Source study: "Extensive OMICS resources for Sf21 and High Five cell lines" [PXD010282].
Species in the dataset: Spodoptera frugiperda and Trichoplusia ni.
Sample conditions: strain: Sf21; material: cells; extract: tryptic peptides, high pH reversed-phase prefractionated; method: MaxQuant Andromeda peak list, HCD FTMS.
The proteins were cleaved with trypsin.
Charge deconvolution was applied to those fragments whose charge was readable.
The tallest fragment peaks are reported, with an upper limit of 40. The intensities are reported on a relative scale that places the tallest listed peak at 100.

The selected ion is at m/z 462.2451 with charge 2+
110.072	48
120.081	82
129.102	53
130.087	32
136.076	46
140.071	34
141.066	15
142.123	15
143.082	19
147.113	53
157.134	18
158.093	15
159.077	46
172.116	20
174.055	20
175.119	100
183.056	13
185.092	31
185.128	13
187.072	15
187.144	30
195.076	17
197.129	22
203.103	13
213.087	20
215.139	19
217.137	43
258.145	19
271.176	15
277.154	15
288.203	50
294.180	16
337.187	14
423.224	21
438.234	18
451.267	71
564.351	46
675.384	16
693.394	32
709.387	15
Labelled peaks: y1 (175.119), y2 (288.203), y3 (451.267), y4 (564.351), y5 (693.394), y1-NH3 (158.093), y2-NH3 (271.176), y5-H2O (675.384), b2-H2O (213.087), a2 (203.103), imm(Y) (136.076)
First choice: ETELYLR
Confidence: 99%
Mods: none | Monoisotopic mass: 922.4760 Da | Matched intensity: 35% | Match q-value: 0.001